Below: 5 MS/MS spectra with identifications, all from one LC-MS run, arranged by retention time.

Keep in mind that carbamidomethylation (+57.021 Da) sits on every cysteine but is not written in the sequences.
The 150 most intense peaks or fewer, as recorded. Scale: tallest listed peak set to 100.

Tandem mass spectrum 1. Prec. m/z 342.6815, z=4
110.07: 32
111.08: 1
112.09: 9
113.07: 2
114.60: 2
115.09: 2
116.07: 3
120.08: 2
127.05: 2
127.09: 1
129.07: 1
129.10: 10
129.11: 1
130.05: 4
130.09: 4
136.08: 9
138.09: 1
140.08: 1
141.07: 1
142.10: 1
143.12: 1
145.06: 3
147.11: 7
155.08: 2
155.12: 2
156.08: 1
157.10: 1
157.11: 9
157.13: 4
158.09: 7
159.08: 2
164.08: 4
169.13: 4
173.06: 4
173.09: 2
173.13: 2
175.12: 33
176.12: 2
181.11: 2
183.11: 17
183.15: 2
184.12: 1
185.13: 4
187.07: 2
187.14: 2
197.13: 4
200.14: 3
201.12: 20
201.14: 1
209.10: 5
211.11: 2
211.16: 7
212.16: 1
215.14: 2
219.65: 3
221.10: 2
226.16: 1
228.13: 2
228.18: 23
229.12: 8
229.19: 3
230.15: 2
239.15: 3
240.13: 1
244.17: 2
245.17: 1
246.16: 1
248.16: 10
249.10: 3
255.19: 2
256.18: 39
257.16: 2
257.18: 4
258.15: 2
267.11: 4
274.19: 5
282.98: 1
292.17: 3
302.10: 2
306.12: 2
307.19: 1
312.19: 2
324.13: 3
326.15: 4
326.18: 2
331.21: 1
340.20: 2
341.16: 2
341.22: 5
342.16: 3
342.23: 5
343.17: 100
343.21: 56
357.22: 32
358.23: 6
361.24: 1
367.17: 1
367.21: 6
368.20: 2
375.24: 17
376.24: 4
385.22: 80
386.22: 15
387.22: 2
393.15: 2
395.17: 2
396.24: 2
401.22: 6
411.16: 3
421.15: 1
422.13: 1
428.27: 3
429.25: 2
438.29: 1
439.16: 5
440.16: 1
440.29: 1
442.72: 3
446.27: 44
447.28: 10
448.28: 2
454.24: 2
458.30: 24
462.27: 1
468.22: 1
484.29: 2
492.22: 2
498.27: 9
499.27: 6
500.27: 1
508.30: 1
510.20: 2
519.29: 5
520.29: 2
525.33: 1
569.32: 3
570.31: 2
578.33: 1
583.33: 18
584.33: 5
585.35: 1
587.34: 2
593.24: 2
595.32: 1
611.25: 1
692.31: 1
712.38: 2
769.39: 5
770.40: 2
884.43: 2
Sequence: RVEVN(+0.98)GEHATVR
Match probability: 99%
PTMs: deamidation on N5
Formula: C56H94N20O20
Cleavages seen: 10 of 11
Order not fixed by the main ion series: R1-V2
Peak identities:
* 110.07 = H immonium
* 111.08 = H immonium iso1
* 112.09 = R-NH3 immonium
* 129.11 = a1
* 145.06 = int(N(+0.98)G-CO)
* 155.08 = int(AT-H2O)
* 157.11 = y1-H2O
* 158.09 = y1-NH3
* 159.08 = int(GE-CO)
* 173.06 = int(N(+0.98)G)
* 173.09 = int(AT)
* 173.13 = int(TV-CO)
* 175.12 = y1
* 176.12 = y1 iso1
* 181.11 = int(HA-CO)
* 183.11 = int(TV-H2O)
* 184.12 = int(TV-H2O) iso1
* 187.07 = int(GE)
* 201.12 = int(TV)
* 209.10 = int(HA)
* 211.11 = int(VE-H2O)
* 228.18 = a2
* 229.12 = int(VE)
* 229.19 = a2 iso1
* 239.15 = b2-NH3
* 256.18 = b2
* 257.16 = y2-NH3
* 274.19 = y2
* 292.17 = y5^2
* 302.10 = int(N(+0.98)GE)
* 306.12 = int(GEH-H2O)
* 324.13 = int(GEH)
* 357.22 = a3
* 358.23 = a3 iso1
* 367.21 = b3-H2O
* 368.20 = b3-NH3
* 375.24 = y3
* 376.24 = y3 iso1
* 385.22 = b3
* 386.22 = b3 iso1
* 387.22 = b3 iso2
* 395.17 = int(GEHA)
* 428.27 = y4-H2O
* 429.25 = y4-NH3
* 439.16 = int(N(+0.98)GEH)
* 440.16 = int(N(+0.98)GEH) iso1
* 442.72 = y8^2
* 446.27 = y4
* 447.28 = y4 iso1
* 448.28 = y4 iso2
* 484.29 = b4
* 583.33 = y5
* 584.33 = y5 iso1
* 712.38 = y6
* 769.39 = y7
* 770.40 = y7 iso1

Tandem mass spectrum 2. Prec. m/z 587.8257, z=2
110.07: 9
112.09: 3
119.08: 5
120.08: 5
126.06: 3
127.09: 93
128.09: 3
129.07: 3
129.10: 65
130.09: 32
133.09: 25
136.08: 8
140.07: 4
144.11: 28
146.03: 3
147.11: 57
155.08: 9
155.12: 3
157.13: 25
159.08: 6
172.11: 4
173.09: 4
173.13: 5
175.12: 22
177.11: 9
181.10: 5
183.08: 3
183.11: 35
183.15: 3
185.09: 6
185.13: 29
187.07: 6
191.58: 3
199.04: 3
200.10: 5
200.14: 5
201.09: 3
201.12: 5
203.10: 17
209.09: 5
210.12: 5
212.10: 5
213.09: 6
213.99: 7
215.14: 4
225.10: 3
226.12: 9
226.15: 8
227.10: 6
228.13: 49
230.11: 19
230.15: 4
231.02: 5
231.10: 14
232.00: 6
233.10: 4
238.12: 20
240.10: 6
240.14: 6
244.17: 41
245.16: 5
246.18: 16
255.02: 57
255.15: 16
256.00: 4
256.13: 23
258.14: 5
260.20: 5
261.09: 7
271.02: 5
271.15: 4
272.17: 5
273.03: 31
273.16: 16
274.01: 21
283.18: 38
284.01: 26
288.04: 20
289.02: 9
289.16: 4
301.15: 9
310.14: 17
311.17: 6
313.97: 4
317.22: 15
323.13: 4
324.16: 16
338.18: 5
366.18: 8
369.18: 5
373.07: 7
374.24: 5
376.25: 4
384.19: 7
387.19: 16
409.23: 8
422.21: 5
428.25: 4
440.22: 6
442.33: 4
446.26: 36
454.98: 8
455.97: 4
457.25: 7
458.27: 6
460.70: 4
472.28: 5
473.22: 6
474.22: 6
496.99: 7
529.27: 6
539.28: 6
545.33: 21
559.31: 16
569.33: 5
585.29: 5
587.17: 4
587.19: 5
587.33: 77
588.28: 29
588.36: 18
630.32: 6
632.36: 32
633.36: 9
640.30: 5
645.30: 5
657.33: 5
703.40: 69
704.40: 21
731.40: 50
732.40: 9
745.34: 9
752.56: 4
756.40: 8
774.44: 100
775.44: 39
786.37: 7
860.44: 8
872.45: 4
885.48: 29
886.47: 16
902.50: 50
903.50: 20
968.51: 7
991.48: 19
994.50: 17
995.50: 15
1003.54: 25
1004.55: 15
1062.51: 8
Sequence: (+43.01)-KTQAASVEAVK
Match probability: 99%
PTMs: carbamylation on the N-terminus
Formula: C49H87N15O18
Cleavages seen: 10 of 10
Order not fixed by the main ion series: none
Peak identities:
* 129.10 = y1-H2O
* 130.09 = y1-NH3
* 144.11 = a1
* 147.11 = y1
* 172.11 = b1
* 212.10 = int(AAS-H2O)
* 230.11 = int(AAS)
* 240.14 = int(ASV-H2O)
* 245.16 = a2
* 246.18 = y2
* 255.15 = b2-H2O
* 256.13 = b2-NH3
* 258.14 = int(ASV)
* 273.16 = b2
* 301.15 = int(TQA)
* 317.22 = y3
* 384.19 = b3-NH3
* 387.19 = int(ASVE)
* 428.25 = y4-H2O
* 446.26 = y4
* 545.33 = y5
* 630.32 = b6
* 632.36 = y6
* 633.36 = y6 iso1
* 703.40 = y7
* 704.40 = y7 iso1
* 774.44 = y8
* 775.44 = y8 iso1
* 885.48 = y9-NH3
* 902.50 = y9
* 903.50 = y9 iso1
* 1003.54 = y10
* 1004.55 = y10 iso1

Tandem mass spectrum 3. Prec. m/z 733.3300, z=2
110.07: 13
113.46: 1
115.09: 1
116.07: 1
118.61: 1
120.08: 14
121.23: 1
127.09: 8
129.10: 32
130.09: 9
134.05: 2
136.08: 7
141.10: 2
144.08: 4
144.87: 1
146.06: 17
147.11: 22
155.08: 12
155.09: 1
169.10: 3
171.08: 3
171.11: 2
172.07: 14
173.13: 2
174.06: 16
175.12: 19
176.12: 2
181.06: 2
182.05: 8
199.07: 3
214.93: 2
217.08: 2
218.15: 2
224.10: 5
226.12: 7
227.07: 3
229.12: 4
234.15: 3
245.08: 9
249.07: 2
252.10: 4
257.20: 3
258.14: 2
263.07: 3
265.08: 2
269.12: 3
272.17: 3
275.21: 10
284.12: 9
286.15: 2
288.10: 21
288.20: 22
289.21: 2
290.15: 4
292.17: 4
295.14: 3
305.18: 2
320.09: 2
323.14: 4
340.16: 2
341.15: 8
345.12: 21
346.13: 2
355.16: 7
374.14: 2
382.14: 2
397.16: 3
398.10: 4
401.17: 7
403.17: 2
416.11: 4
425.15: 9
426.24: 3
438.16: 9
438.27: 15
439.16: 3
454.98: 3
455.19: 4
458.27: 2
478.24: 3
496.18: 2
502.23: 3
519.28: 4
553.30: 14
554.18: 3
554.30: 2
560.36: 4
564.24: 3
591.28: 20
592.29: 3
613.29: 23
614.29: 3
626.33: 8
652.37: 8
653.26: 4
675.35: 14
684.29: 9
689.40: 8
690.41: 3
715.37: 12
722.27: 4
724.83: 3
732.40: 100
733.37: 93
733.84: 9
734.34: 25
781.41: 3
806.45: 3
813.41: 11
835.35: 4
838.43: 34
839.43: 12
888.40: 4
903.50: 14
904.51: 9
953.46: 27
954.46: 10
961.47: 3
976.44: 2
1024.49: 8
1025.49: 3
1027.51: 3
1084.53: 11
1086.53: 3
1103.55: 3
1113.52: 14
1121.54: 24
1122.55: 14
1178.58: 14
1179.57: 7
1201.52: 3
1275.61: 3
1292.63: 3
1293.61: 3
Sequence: (+42.01)-MNGPADGEVDYKK
Match probability: 90%
PTMs: acetylation on the N-terminus
Formula: C62H96N16O23S
Cleavages seen: 12 of 12
Order not fixed by the main ion series: none
Peak identities:
* 129.10 = y1-H2O
* 130.09 = y1-NH3
* 136.08 = Y immonium
* 146.06 = a1
* 147.11 = y1
* 174.06 = b1
* 226.12 = int(GPA)
* 257.20 = y2-H2O
* 269.12 = int(NGP)
* 275.21 = y2
* 284.12 = int(PAD)
* 288.10 = b2
* 340.16 = int(NGPA)
* 341.15 = int(GPAD)
* 345.12 = b3
* 401.17 = int(DGEV)
* 425.15 = b4-NH3
* 438.27 = y3
* 496.18 = b5-NH3
* 553.30 = y4
* 554.30 = y4 iso1
* 652.37 = y5
* 724.83 = prec-NH3^2
* 781.41 = y6
* 838.43 = y7
* 839.43 = y7 iso1
* 953.46 = y8
* 954.46 = y8 iso1
* 1024.49 = y9
* 1103.55 = y10-H2O
* 1121.54 = y10
* 1122.55 = y10 iso1
* 1178.58 = y11
* 1275.61 = y12-NH3
* 1292.63 = y12

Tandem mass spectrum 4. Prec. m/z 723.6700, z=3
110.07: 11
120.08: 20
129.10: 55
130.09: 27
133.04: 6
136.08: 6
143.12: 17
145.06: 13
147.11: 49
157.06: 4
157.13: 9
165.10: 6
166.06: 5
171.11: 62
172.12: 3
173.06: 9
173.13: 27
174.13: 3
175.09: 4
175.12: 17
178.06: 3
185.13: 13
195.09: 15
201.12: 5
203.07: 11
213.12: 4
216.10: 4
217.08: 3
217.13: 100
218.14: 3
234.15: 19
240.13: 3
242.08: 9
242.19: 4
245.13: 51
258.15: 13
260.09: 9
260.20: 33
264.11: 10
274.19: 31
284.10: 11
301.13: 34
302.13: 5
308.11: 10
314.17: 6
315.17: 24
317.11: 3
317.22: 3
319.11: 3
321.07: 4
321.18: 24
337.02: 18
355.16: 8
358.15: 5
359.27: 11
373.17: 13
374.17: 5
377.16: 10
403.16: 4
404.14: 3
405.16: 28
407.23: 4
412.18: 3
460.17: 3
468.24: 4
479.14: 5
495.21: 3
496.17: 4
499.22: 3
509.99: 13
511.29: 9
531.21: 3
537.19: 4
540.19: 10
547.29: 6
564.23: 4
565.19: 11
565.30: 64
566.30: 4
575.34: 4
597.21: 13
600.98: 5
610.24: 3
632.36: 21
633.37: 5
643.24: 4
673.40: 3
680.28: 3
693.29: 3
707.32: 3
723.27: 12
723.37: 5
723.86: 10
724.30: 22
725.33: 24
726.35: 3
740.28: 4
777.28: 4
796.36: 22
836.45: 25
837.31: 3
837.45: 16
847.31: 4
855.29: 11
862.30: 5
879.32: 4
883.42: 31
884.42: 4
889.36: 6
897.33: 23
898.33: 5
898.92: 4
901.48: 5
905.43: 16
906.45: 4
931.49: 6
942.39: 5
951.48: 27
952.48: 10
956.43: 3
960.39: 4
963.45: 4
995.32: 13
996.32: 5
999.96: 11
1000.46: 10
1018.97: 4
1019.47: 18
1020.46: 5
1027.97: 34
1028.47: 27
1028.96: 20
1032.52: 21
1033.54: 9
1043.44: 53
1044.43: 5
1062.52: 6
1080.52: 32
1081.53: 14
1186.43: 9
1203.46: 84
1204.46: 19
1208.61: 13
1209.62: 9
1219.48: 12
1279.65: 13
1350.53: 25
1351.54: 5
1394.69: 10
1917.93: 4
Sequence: IGSDGSQEDAKEDGFGSEVIK picked at isotope +1
Match probability: 90%
PTMs: none
Formula: C90H142N24O38
Cleavages seen: 15 of 20
Order not fixed by the main ion series: G5-E8, G14-F15, S17-E18
Peak identities:
* 120.08 = F immonium
* 129.10 = y1-H2O
* 130.09 = y1-NH3
* 143.12 = a2
* 147.11 = y1
* 171.11 = b2
* 172.12 = b2 iso1
* 240.13 = b3-H2O
* 242.08 = int(GSD-H2O)
* 242.19 = y2-H2O
* 258.15 = b3
* 260.09 = int(GSD)
* 260.20 = y2
* 315.17 = int(DAK)
* 317.11 = int(GSDG)
* 355.16 = b4-H2O
* 359.27 = y3
* 373.17 = b4
* 374.17 = b4 iso1
* 412.18 = b5-H2O
* 499.22 = b6-H2O
* 575.34 = y5
* 632.36 = y6
* 633.37 = y6 iso1
* 836.45 = y8
* 837.45 = y8 iso1
* 889.36 = b9
* 942.39 = b10-H2O
* 951.48 = y9
* 960.39 = b10
* 1027.97 = y20^2
* 1028.47 = y20^2 iso1
* 1062.52 = y10-H2O
* 1080.52 = y10
* 1081.53 = y10 iso1
* 1208.61 = y11
* 1209.62 = y11 iso1
* 1279.65 = y12
* 1394.69 = y13

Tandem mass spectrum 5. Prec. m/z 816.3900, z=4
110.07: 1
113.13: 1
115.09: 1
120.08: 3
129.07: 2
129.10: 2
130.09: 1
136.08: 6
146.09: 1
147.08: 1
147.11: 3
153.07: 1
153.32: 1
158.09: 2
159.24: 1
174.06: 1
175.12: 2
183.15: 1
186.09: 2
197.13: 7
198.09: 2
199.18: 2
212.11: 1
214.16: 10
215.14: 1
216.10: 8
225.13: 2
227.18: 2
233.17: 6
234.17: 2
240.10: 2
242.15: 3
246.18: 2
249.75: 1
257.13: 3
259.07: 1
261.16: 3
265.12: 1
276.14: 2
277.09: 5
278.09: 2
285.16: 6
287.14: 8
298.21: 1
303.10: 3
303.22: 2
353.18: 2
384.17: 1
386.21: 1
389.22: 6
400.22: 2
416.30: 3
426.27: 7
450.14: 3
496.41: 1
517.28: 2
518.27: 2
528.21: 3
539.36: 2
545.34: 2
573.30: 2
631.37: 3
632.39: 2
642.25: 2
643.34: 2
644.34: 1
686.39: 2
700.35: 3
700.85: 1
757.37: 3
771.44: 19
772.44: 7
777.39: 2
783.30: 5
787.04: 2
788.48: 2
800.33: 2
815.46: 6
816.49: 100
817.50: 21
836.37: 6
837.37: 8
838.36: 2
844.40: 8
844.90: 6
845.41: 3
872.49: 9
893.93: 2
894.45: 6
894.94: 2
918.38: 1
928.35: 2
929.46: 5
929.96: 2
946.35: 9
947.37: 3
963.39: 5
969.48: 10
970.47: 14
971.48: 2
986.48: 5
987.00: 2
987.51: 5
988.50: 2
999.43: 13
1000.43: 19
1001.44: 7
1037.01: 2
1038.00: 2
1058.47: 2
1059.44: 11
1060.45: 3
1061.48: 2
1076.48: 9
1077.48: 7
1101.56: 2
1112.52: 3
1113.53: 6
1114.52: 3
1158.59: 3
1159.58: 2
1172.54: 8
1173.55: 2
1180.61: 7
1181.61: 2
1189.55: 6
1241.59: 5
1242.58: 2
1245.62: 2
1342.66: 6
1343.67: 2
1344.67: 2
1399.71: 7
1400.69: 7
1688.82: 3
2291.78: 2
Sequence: QICCHTYLLTNAVSSNGPSGNDTPEELRK picked at isotope +1
Match probability: 90%
PTMs: only the fixed ones
Formula: C135H217N41O49S2
Cleavages seen: 22 of 28
Order not fixed by the main ion series: Q1-I2, C3-T6, P24-E25
Peak identities:
* 110.07 = H immonium
* 129.10 = y1-H2O
* 130.09 = y1-NH3
* 136.08 = Y immonium
* 147.11 = y1
* 158.09 = int(NA-CO)
* 186.09 = int(NA)
* 197.13 = int(LT-H2O)
* 198.09 = int(TN-H2O)
* 199.18 = int(LL-CO)
* 214.16 = a2
* 215.14 = int(LT)
* 216.10 = int(TN)
* 225.13 = b2-NH3
* 227.18 = int(LL)
* 242.15 = b2
* 265.12 = int(TY)
* 285.16 = int(NAV)
* 287.14 = int(TNA)
* 303.22 = y2
* 384.17 = b3-H2O
* 386.21 = int(TNAV)
* 400.22 = int(LTNA)
* 416.30 = y3
* 545.34 = y4
* 700.35 = y13^2
* 700.85 = y13^2 iso1
* 757.37 = y14^2
* 771.44 = y6
* 772.44 = y6 iso1
* 783.30 = b6-NH3
* 800.33 = b6
* 844.40 = y16^2
* 844.90 = y16^2 iso1
* 845.41 = y16^2 iso2
* 872.49 = y7
* 893.93 = y17^2
* 929.46 = y18^2
* 929.96 = y18^2 iso1
* 946.35 = b7-NH3
* 963.39 = b7
* 986.48 = y19^2
* 987.51 = y8
* 1037.01 = y20^2
* 1058.47 = b8-H2O
* 1059.44 = b8-NH3
* 1076.48 = b8
* 1077.48 = b8 iso1
* 1101.56 = y9
* 1158.59 = y10
* 1172.54 = b9-NH3
* 1173.55 = b9-NH3 iso1
* 1189.55 = b9
* 1245.62 = y11
* 1342.66 = y12
* 1343.67 = y12 iso1
* 1344.67 = y12 iso2
* 1399.71 = y13

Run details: The sample was sourced from Homo sapiens. Method study testing whether an ultra-tolerant (±500 Da) Sequest database search can assign the many unmatched MS/MS spectra in shotgun proteomics as peptides carrying known or unknown modifications. A deep HEK293T cell proteome dataset, fractionated into 12 fractions each acquired twice, served as test data. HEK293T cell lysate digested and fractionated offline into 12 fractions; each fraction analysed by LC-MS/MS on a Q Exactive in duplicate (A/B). Recorded for this sample: strain: HEK293T; material: cells; method: Q Exactive, data-dependent MS/MS. Digested with trypsin. Precursor fragmentation: HCD.